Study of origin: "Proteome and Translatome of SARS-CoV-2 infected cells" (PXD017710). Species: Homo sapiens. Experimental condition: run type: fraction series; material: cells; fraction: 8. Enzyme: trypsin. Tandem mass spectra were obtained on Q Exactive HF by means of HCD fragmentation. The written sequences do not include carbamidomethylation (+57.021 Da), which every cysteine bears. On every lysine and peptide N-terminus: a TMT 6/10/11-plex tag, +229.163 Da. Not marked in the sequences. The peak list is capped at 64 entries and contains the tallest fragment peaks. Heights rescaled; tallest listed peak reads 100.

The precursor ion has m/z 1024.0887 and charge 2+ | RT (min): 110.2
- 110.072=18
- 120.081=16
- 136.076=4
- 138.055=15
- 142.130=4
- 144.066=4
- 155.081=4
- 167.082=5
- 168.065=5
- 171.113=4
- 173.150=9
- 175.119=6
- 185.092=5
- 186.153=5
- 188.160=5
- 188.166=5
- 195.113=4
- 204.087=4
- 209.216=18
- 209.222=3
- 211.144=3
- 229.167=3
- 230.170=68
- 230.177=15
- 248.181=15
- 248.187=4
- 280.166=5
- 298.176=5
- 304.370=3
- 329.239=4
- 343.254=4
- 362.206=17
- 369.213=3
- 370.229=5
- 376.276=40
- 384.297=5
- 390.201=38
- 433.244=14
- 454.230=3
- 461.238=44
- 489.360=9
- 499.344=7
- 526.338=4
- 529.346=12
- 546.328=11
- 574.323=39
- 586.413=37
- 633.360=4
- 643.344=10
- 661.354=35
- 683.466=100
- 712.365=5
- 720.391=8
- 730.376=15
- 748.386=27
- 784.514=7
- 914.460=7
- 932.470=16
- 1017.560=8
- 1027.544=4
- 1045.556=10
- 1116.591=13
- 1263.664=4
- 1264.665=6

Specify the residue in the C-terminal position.
K (lysine).

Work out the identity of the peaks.
mz,ion
376.276,y1 +K
489.360,y2 +I
586.413,y3 +P
683.466,y4 +P
784.514,y5 +T
390.201,b1 +C
461.238,b2 +A
574.323,b3 +L
661.354,b4 +S
748.386,b5 +S
932.470,b7 +PS
1045.556,b8 +L
1116.591,b9 +A
1263.664,b10 +F
643.344,b4-H2O
730.376,b5-H2O
914.460,b7-H2O
1027.544,b8-H2O
362.206,a1
433.244,a2
546.328,a3
633.360,a4
720.391,a5
1017.560,a8
167.082,internal SP-H2O
185.092,internal SP
195.113,internal PP
211.144,internal PI
280.166,internal PSL-H2O
298.176,internal PSL
369.213,internal PSLA
120.081,immonium F
230.170,whole tag
1264.665,b10 isotope

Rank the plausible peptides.
CALSSPSLAFTPPIK
Probability: 99%

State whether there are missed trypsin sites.
The peptide contains none.

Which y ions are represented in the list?
y1, y2, y3, y4 and y5.

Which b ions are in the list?
b1, b2, b3, b4, b5, b7, b8, b9 and b10.

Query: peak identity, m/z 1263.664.
The peak at m/z 1263.664 belongs to b10, i.e. the first 10 residues (CALSSPSLAF), charge 1+.